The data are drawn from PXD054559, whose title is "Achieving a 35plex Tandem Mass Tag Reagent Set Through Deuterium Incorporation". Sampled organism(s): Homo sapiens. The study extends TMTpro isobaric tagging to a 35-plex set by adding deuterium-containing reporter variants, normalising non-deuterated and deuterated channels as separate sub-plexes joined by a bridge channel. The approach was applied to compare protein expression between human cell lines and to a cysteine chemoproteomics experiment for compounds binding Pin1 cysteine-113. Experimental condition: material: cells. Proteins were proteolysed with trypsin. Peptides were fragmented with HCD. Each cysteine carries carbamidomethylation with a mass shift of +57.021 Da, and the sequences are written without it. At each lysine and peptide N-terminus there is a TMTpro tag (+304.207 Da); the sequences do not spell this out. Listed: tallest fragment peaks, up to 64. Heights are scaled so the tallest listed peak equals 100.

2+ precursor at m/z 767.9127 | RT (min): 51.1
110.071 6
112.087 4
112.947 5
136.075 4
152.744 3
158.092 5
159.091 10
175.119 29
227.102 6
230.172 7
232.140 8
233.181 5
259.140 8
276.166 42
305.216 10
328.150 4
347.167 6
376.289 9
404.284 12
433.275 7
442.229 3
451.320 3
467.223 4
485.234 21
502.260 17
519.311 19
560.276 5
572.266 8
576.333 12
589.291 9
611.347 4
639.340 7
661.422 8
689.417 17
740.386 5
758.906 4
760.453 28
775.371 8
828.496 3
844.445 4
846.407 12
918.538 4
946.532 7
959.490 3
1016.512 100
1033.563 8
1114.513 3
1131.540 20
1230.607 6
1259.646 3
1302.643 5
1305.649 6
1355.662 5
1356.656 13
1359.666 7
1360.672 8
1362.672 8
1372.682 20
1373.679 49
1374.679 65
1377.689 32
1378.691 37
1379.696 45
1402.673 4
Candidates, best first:
1. VDGIAWSPETR, 99%
PTMs: only the fixed ones
Mass error: -0.2 ppm
Explained intensity: 53%
Backbone bonds with an ion: 9 of 10
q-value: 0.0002
Species: Homo sapiens
Measured neutral mass: 1533.811 Da
Fragment annotation:
m/z 1016.512: y9
m/z 276.166: y2
m/z 175.119: y1
m/z 760.453: b5
m/z 485.234: y4-NH3
m/z 1131.540: y10
m/z 519.311: b2
m/z 689.417: b4
m/z 502.260: y4
m/z 404.284: b1
m/z 576.333: b3
m/z 846.407: y7
m/z 159.091: W immonium
m/z 305.216: intact tag
m/z 376.289: a1
m/z 589.291: y5
m/z 775.371: y6
m/z 661.422: a4
m/z 259.140: y2-NH3
m/z 1033.563: b7
m/z 572.266: y5-NH3
m/z 946.532: b6
m/z 227.102: internal PE
m/z 158.092: y1-NH3
m/z 918.538: a6
m/z 328.150: internal PET
m/z 758.906: precursor-H2O²⁺
m/z 112.087: R-NH3 immonium
m/z 1114.513: y10-NH3
m/z 1259.646: b9
m/z 959.490: y8